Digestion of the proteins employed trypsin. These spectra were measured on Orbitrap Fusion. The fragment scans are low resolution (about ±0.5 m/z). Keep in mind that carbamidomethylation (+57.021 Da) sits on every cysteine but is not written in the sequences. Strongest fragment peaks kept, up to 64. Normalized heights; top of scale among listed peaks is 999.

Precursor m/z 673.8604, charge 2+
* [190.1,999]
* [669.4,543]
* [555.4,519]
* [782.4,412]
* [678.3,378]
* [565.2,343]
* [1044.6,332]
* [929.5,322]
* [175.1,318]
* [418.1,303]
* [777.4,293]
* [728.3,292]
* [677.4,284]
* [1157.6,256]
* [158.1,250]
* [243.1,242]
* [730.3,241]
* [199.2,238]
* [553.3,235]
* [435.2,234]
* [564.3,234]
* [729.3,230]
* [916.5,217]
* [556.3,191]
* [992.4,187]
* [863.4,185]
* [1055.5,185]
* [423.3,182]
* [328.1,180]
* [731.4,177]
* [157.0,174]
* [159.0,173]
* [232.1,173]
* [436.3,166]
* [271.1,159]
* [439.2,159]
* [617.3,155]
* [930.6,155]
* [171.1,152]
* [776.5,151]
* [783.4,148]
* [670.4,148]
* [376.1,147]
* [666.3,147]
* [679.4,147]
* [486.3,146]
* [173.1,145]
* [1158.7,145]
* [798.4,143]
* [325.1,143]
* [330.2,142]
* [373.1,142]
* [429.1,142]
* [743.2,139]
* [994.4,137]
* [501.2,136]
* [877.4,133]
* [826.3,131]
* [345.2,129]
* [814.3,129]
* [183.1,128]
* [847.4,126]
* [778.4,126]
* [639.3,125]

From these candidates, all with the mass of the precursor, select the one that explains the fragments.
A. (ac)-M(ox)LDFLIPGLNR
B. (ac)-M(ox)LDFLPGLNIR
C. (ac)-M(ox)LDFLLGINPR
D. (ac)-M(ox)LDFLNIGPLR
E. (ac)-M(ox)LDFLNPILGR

Option: E; peptide: (ac)-M(ox)LDFLNPILGR. Matched b and y ions stand at 11 for A, 10 for B, 11 for C, 11 for D and 13 for E.

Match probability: 99%
Ions assigned: y1-H2O (157.0), y1-NH3 (158.1), y1 (175.1), b1 (190.1), y2 (232.1), y3 (345.2), b3 (418.1), y5 (555.4), y5+i (556.3), b4 (565.2), y6 (669.4), y6+i (670.4), b5 (678.3), b5+i (679.4), y7 (782.4), y7+i (783.4), y8 (929.5), y8+i (930.6), y9 (1044.6), y10 (1157.6), y10+i (1158.7)